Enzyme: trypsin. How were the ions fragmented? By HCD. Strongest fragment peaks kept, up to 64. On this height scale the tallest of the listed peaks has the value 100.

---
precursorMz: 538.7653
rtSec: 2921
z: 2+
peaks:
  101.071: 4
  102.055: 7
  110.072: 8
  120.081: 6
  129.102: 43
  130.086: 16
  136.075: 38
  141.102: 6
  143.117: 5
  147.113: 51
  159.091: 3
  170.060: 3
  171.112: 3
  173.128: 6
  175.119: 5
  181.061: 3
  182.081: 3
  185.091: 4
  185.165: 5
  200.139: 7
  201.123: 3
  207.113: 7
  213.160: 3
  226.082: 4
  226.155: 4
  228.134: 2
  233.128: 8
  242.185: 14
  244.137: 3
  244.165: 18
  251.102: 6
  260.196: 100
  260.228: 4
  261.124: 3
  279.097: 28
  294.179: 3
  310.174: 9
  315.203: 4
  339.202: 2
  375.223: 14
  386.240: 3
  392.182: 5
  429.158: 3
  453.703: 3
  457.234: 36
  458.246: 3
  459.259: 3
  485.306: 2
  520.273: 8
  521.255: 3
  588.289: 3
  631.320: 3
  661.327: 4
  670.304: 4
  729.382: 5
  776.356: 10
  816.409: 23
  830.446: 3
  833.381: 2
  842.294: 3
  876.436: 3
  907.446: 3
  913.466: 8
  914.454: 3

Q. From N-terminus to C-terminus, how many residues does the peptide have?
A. Residues: 10.

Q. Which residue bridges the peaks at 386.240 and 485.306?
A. The distance between the peaks is 99.066, which fits the residue mass of valine (V), 99.068.

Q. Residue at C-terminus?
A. Lysine (K)

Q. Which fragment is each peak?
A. 102.055 is immonium E | 129.102 is y1-H2O | 130.086 is y1-NH3 | 136.075 is immonium Y | 147.113 is y1 | 226.155 is y2-H2O | 233.128 is a2 | 244.165 is y2 | 261.124 is b2 | 315.203 is y3 | 339.202 is internal-VAAP | 386.240 is y4 | 457.234 is y9 2+ | 485.306 is y5 | 729.382 is y7 | 816.409 is y8 | 833.381 is b8 | 913.466 is y9

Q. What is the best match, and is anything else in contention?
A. YPSEDVAAPK
Confidence: firm, 99%
Other contenders: none

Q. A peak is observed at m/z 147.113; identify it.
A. Ion: y1. m/z: 147.113. Corresponds to the last residue (K), charge 1+.